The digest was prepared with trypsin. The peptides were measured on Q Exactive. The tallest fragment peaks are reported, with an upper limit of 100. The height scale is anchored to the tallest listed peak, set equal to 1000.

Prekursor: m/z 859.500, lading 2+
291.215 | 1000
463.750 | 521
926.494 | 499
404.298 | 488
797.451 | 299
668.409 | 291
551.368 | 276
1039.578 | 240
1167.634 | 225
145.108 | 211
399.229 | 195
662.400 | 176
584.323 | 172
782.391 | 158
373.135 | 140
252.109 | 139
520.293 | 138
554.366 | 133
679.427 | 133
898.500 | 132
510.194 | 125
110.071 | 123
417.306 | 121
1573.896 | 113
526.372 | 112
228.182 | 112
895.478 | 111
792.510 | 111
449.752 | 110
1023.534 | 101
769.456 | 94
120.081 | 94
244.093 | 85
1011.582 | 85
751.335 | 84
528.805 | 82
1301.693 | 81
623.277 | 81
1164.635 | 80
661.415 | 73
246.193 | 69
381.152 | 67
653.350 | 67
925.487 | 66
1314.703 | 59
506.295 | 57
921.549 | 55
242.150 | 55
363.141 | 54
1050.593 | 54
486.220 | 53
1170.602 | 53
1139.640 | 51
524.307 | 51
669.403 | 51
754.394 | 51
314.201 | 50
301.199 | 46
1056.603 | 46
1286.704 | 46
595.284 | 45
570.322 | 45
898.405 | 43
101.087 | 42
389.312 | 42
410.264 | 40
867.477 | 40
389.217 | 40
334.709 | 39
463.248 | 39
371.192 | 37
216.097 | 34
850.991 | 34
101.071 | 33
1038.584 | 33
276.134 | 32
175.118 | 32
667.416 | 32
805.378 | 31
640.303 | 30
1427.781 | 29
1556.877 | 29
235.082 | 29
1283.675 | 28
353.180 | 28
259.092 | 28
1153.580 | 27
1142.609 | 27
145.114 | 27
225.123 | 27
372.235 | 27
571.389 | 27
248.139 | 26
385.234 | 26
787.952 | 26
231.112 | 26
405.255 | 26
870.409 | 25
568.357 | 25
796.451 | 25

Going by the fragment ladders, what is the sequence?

The neutral mass calculated from the precursor m/z 859.500 and charge 2+ is 1716.985 Da.

y ions read from the C-terminal end; the starting point is water plus a proton (19.018):
y1 291.215: +272.197 = K(+144.10)
y2 404.298: +113.083 = L/I
y3 551.368: +147.070 = F
y4 679.427: +128.059 = Q
y5 792.510: +113.083 = L/I
y6 921.549: +129.039 = E
y7 1050.593: +129.044 = E
y8 1164.635: +114.042 = N
y9 1301.693: +137.058 = H
From the last y ion up to MH+: 416.30 = K(+144.10) with the terminal +144.10

b series from the N-terminal end, starting value H+ (1.007):
b1 417.306: +416.299 = K(+144.10) with the terminal +144.10
b2 554.366: +137.060 = H
b3 668.409: +114.043 = N
b4 797.451: +129.042 = E
b5 926.494: +129.043 = E
b6 1039.578: +113.084 = L/I
b7 1167.634: +128.056 = Q
b8 1314.703: +147.069 = F
b9 1427.781: +113.078 = L/I
Final b -> MH+ less water: 272.20 = K(+144.10)

The peptide comes out as [iTRAQ4plex]-K[iTRAQ4plex]HNEEIQFLK[iTRAQ4plex], calculated mass 1716.989 Da. The masses do not tell L from I, so that choice is not read from the ladders.

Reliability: high, 99%
Peak labels:
y(1) 291.215
b(5)++ 463.750
b(5) 926.494
y(2) 404.298
b(4) 797.451
b(3) 668.409
y(3) 551.368
b(6) 1039.578
b(7) 1167.634
whole tag 145.108
y(4)-NH3 662.400
b(7)++ 584.323
internal-NEE 373.135
internal-HN 252.109
b(6)++ 520.293
b(2) 554.366
y(4) 679.427
a(5) 898.500
internal-HNEE 510.194
immonium H 110.071
b(1) 417.306
a(2) 526.372
y(5) 792.510
a(4) 769.456
immonium F 120.081
internal-NE 244.093
a(6) 1011.582
y(9) 1301.693
y(8) 1164.635
y(4)-H2O 661.415
internal-HNE 381.152
b(8) 1314.703
y(6) 921.549
internal-IQ 242.150
internal-HNE-H2O 363.141
y(7) 1050.593
internal-NEEI 486.220
a(7) 1139.640
a(8) 1286.704
a(1) 389.312
internal-IQF 389.217
internal-EIQ 371.192
internal-NE-CO 216.097
precursor-NH3++ 850.991
immonium Q 101.071
internal-QF 276.134
b(9) 1427.781
y(9)-H2O 1283.675
internal-EIQ-H2O 353.180
internal-EE 259.092
internal-QF-CO 248.139